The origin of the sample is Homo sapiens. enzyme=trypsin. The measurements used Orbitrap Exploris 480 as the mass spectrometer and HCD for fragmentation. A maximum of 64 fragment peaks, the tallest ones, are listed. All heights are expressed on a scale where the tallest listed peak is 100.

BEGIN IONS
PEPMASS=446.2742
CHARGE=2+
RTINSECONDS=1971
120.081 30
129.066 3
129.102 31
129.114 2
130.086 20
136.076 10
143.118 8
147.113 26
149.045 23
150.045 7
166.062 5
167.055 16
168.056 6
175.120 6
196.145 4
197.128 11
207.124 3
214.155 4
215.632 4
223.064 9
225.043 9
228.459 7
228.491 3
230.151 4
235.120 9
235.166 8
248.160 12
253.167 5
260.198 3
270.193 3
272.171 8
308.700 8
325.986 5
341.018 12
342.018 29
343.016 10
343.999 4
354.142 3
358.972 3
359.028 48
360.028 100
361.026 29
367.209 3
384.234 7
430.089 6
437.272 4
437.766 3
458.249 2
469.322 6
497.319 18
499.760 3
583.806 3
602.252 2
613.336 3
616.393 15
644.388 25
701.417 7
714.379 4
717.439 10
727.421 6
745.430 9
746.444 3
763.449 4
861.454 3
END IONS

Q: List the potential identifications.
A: LRNLFTK (0.99)

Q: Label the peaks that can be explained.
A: 147.113 y1, 248.160 y2, 270.193 b2, 384.234 b3, 497.319 b4, 644.388 b5, 745.430 b6, 129.102 y1-18, 130.086 y1-17, 230.151 y2-18, 253.167 b2-17, 367.209 b3-17, 727.421 b6-18, 469.322 a4, 616.393 a5, 717.439 a6, 437.272 p-18^2+, 437.766 p-17^2+, 120.081 Imm-F, 129.114 Imm-R

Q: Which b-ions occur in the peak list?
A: b2, b3, b4, b5 and b6.

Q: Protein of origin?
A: RRP12-like protein (RRP12, Q5JTH9), residues 1004 to 1010.